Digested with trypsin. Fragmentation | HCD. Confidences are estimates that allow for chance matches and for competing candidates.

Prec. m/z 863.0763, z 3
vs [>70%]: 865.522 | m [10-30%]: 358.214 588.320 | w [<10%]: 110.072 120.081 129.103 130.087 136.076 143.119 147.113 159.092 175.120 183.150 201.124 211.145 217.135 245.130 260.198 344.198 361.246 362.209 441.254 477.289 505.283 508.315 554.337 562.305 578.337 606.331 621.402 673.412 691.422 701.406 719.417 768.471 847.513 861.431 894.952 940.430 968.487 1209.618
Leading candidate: EIRPGEFQTVDLDFPDTTESYK
Est. probability: 60%
Precursor neutral mass: 2586.207 Da
Ions assigned: 120.081 (Imm-F) | 129.103 (y1-H2O) | 130.087 (y1-NH3) | 136.076 (Imm-Y) | 147.113 (y1) | 940.430 (y8)